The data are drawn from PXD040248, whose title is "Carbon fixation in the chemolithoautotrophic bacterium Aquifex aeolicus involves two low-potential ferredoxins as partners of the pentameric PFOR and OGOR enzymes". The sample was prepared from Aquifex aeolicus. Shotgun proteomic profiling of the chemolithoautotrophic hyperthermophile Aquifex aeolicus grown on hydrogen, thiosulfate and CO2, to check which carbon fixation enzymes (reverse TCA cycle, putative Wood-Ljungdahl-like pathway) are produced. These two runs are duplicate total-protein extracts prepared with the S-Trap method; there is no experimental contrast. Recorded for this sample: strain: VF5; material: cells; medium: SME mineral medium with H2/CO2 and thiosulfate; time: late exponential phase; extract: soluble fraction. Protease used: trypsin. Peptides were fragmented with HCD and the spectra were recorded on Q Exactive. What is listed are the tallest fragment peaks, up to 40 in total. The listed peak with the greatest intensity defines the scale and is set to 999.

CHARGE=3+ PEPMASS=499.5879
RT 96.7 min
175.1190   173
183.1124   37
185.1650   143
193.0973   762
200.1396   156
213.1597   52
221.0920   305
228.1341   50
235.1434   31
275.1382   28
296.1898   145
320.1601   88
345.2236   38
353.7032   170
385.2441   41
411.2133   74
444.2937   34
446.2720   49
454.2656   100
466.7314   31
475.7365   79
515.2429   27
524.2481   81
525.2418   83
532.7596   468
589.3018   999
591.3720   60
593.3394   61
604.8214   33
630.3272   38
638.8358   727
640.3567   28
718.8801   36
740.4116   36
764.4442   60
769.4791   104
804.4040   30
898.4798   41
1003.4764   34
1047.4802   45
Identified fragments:
y1: 175.1190
y4: 591.3720
y4++: 296.1898
y5++: 353.7032
y6++: 411.2133
y7++: 475.7365
y8++: 532.7596
y9++: 589.3018
y10++: 638.8358
b2: 221.0920
b3: 320.1601
y6-NH3: 804.4040
y7-H2O++: 466.7314
y8-NH3: 1047.4802
y8-NH3++: 524.2481
y10-NH3++: 630.3272
a2: 193.0973
int. VL-CO: 185.1650
int. LN-CO: 200.1396
int. VL: 213.1597
int. LN: 228.1341
Assignment: GYVLNEDDFIRR
Confidence: 99%
Mods: none
Monoisotopic mass: 1495.7419 Da
Explained intensity: 84%
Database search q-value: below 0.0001
Organism: Aquifex aeolicus
Observed mass: 1495.742 Da
Residues whose order the peaks leave open: G1-Y2, F9-R11